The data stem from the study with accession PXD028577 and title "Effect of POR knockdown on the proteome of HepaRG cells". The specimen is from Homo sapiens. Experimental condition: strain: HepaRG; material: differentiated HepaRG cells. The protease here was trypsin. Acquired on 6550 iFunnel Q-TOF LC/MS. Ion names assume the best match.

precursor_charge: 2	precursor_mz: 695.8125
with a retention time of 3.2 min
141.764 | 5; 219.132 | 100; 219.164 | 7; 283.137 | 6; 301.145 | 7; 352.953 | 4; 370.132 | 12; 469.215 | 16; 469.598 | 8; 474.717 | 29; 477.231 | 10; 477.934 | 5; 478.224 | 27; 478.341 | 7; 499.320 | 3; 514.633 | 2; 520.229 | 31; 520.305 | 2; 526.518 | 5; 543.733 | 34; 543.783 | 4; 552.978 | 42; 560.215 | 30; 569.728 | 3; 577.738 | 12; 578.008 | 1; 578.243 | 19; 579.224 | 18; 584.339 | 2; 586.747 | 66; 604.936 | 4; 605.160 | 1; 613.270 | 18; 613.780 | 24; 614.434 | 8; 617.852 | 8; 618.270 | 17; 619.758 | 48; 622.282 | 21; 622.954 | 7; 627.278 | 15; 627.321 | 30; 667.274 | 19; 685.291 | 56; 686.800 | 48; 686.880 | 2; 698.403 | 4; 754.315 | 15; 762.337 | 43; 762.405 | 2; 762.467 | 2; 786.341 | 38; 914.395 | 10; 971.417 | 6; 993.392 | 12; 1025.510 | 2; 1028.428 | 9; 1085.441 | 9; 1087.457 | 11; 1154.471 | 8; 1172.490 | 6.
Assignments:
y2	219.132
y6	477.231
b7	685.291
b8	786.341
b9	914.395
b10	971.417
b11	1028.428
b12	1085.441
b13	1172.490
b13^2	586.747
b7-H2O	667.274
b13-H2O	1154.471
b13-H2O^2	577.738
b13-NH3^2	578.243
b14-H2O^2	627.278
parent-H2O^2	686.800
Sequences that fit:
* ASSHSSQTQGGGSVT, probability 0.99
Mods: none
Molecular formula: C53H87N19O25
Theoretical neutral mass: 1389.6120 Da
Intensity explained: 42%
Bond coverage: 7 of 14
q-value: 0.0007
From protein: Prelamin-A/C (LMNA, P02545)
Location: 402-416
Termini: one end was not made by the enzyme
Stretches of unproven order: A1-Q7, V14-T15